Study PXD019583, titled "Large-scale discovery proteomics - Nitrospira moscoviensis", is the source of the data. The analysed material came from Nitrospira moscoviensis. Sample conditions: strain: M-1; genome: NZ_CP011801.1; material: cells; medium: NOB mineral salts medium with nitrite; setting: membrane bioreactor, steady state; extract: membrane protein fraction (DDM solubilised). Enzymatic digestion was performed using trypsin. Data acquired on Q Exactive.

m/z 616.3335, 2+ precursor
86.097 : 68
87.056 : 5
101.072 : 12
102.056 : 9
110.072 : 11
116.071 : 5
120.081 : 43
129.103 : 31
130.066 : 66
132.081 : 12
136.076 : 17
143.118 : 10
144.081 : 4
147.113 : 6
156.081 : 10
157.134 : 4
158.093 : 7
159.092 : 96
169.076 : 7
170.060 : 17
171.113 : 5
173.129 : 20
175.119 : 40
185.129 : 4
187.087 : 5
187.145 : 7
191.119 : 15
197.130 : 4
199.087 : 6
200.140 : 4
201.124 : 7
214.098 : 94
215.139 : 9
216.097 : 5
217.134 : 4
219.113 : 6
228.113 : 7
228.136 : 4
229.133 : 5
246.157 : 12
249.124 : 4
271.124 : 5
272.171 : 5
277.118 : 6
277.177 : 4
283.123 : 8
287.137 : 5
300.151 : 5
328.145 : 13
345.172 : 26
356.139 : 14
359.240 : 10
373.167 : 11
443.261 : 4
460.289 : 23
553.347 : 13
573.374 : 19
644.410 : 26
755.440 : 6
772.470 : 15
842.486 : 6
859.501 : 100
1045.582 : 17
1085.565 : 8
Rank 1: WWSQALTLAR
Estimated probability: 0.99
PTMs: none
Monoisotopic mass: 1230.6509 Da
Matched intensity: 51%
Source protein: Putative Vitamin B12 transporter BtuB (NITMOv2_1830, A0A0K2GBC1)
Protein positions: 296-305
Ions assigned: immonium L/I 86.097; immonium Q 101.072; internal AL-CO 157.134; y1-NH3 158.093; immonium W 159.092; y1 175.119; internal AL 185.129; internal LT-CO 187.145; internal LT-H2O 197.130; internal LT 215.139; internal SQ 216.097; y2-NH3 229.133; y2 246.157; internal SQA 287.137; a2 345.172; y3 359.240; b2 373.167; y4-NH3 443.261; y4 460.289; y5 573.374; y6 644.410; y7-NH3 755.440; y7 772.470; y8 859.501; y9 1045.582